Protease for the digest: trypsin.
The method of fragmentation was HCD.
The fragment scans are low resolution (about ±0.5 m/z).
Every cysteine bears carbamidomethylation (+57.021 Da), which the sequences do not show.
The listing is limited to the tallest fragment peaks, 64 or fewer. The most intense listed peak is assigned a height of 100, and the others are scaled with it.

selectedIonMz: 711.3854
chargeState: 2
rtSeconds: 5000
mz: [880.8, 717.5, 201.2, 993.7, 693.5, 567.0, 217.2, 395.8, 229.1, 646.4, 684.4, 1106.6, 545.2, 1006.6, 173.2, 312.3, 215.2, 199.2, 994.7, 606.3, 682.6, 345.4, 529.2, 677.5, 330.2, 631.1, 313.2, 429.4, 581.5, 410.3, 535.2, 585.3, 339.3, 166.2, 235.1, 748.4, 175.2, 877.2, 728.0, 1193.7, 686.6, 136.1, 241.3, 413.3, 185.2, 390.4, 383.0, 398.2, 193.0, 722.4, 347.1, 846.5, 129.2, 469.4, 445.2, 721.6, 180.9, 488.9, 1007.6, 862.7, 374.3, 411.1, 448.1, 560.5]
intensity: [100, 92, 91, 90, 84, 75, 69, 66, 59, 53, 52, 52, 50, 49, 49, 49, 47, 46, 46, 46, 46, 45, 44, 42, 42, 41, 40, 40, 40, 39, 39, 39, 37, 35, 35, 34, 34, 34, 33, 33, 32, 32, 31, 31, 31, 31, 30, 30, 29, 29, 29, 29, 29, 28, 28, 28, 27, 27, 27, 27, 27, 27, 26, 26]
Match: LDTVLYTAAEGLR (prob. 0.99)
Theoretical neutral mass: 1420.7562 Da | Precursor mass error: +0.0 ppm | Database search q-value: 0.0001 | Protein match: Methionine--tRNA ligase (metG, Q9RUF3) | Location: 460-472 | Order not fixed by the main ion series: L1-D2, T7-A8, A9-E10, G11-L12
Assignments: 175.2 is y(1)+; 345.4 is y(3)+; 545.2 is y(5)+; 717.5 is y(7)+; 880.8 is y(8)+; 993.7 is y(9)+; 1193.7 is y(11)+; 229.1 is b(2)+; 330.2 is b(3)+; 429.4 is b(4)+; 862.7 is y(8)-H2O+; 312.3 is b(3)-H2O+; 201.2 is a(2)+; 136.1 is imm. Y; 994.7 is y(9)+ isotope